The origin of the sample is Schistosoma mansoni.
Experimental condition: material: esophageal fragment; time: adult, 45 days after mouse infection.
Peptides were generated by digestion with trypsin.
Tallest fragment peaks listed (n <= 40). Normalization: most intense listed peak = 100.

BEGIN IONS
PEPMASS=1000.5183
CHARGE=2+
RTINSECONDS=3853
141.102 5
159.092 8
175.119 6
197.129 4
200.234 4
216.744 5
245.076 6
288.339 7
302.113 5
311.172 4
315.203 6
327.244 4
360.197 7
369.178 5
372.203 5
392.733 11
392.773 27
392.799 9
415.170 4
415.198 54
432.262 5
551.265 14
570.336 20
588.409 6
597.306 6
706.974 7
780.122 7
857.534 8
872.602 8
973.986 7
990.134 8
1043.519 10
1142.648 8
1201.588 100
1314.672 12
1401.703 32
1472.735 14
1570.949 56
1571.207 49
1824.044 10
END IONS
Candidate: LWDLASISANSGNTPLANR
Chance of being right: 99%
Alternative assignments: none in contention
Mods: none; Calculated monoisotopic mass: 1999.0123 Da; Mass error: +4.9 ppm; Matched intensity: 47%; Cleavages seen: 9 of 18; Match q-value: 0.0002; Protein match: Groucho-related (A0A3Q0KRU4); Location: 620-638; Protein's organism: Schistosoma mansoni; Order not shown by the fragments: L1-D3, S8-A9, N10-T14, P15-L16, A17-N18
Peak labels:
159.092 → imm W
175.119 → y1
302.113 → int. WD
360.197 → y3
415.198 → b3
570.336 → y5
1043.519 → y10
1201.588 → y12
1314.672 → y13
1401.703 → y14
1472.735 → y15